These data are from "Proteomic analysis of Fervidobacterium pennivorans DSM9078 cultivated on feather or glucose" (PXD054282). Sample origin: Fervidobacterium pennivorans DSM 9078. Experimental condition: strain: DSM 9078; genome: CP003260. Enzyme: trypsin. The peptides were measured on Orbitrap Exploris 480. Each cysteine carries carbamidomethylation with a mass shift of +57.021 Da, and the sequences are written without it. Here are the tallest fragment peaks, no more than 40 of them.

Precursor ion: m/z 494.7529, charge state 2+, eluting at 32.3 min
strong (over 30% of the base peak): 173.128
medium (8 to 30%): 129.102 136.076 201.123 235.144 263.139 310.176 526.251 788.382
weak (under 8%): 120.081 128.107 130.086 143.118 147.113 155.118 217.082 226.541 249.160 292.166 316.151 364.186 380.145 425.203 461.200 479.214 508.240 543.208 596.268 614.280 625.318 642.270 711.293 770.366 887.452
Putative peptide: TVYVTDYK (99%)
Formula: C46H69N9O15
Mass error: -0.1 ppm
Matched intensity: 93%
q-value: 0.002
Taxon: Fervidobacterium pennivorans
Peptide ends: one end was not made by the enzyme
Residues whose order the peaks leave open: none
Ion assignments: y1 at 147.113, y2 at 310.176, y3 at 425.203, y4 at 526.251, y5 at 625.318, y6 at 788.382, y7 at 887.452, b2 at 201.123, b3 at 364.186, y1-H2O at 129.102, y1-NH3 at 130.086, y2-H2O at 292.166, y4-H2O at 508.240, y6-H2O at 770.366, a2 at 173.128, internal TD at 217.082, internal VY-CO at 235.144, internal VY at 263.139, internal VTD at 316.151, internal TDY at 380.145, internal YVTD at 479.214, immonium Y at 136.076